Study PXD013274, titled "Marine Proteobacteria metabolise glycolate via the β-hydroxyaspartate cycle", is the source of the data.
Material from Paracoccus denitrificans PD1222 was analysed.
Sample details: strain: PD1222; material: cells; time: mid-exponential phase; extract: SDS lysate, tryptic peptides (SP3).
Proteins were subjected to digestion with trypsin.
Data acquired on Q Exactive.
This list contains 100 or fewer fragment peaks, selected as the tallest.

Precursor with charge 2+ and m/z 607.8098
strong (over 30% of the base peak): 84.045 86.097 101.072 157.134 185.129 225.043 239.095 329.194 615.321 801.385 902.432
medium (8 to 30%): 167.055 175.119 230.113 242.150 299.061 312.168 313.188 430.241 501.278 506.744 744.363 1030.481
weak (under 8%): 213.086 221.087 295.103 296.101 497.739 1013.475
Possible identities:
- ALQTGENATPGR (0.99)
Modified residues: none
Theoretical neutral mass: 1213.6051 Da
Error: -0.1 ppm
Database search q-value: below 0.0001
Protein match: Capsule polysaccharide biosynthesis (Pden_3555, A1B7Y1)
Taxon: Paracoccus denitrificans
Residues whose order the peaks leave open: A1-L2, P10-G11
Annotated peaks:
immonium E-H2O 84.045
immonium L/I 86.097
immonium Q 101.072
a(2) 157.134
y(1) 175.119
b(2) 185.129
internal QT 230.113
internal LQ 242.150
y(3)-NH3 312.168
b(3) 313.188
y(3) 329.194
y(4) 430.241
y(5) 501.278
y(10)-H2O++ 506.744
y(6) 615.321
y(7) 744.363
y(8) 801.385
y(9) 902.432